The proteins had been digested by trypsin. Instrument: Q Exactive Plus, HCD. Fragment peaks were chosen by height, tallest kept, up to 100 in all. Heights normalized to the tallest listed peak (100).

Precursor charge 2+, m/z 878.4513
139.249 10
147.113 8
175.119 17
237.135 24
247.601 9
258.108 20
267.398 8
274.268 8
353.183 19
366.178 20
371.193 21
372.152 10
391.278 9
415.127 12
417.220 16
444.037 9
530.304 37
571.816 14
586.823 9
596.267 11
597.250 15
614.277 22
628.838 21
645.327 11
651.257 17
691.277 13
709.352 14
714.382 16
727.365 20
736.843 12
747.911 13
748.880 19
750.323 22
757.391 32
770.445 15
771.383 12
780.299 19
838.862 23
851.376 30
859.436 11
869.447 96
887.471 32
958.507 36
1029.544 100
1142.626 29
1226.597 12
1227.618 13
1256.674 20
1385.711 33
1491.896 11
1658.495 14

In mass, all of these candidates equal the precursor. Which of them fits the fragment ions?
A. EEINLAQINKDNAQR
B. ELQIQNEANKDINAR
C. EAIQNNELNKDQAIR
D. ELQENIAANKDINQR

Select D (ELQENIAANKDINQR). How many b and y ions does each candidate match? 3 for A, 4 for B, 1 for C and 17 for D.

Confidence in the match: 99%
Peak assignments:
175.119	y1
258.108	internal QE
353.183	b3-H2O
371.193	b3
372.152	internal QEN
417.220	y3
530.304	y4
571.816	y10 2+
596.267	b5-H2O
597.250	b5-NH3
614.277	b5
628.838	y11 2+
645.327	y5
709.352	b6-H2O
727.365	b6
748.880	y13-NH3 2+
757.391	y13 2+
887.471	y7
958.507	y8
1029.544	y9
1142.626	y10
1226.597	b11
1256.674	y11
1385.711	y12